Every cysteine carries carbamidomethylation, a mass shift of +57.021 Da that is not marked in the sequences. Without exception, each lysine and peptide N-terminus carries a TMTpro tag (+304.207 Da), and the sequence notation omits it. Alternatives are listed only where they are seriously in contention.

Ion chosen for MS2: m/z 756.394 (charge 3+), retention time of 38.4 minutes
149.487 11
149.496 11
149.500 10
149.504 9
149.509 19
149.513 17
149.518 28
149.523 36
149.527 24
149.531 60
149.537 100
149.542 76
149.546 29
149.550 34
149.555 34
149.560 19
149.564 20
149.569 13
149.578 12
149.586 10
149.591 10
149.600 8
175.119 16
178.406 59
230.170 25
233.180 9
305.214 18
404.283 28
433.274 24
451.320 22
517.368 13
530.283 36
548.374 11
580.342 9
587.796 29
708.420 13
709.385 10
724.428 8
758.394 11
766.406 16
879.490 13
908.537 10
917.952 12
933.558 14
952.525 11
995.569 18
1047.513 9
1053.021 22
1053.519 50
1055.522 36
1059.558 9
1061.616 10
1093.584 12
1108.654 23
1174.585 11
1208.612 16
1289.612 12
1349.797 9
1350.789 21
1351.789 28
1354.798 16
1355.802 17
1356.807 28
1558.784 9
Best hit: QFEGLVDDCEYKR (0.99)
Modifications: only the fixed ones
Elemental formula: C87[13C]14H157N21[15N]4O31S
Protein's organism: Homo sapiens
Measured neutral mass: 2266.160 Da
Order not fixed by the main ion series: C9-K12
Marked peaks: y1 at 175.119, intact tag at 305.214, b1 at 433.274, y5^2 at 530.283, b2 at 580.342, y6^2 at 587.796, b3 at 709.385, b4 at 766.406, b5 at 879.490, y12^2 at 917.952, y5 at 1059.558, b7 at 1093.584, y6 at 1174.585, b8 at 1208.612, y7 at 1289.612, y10 at 1558.784

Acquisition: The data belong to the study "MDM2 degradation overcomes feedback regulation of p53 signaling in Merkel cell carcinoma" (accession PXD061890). The sample material stems from Homo sapiens. Digestion protease: trypsin. The instrument in this experiment was Orbitrap Fusion Lumos; ions were fragmented by HCD.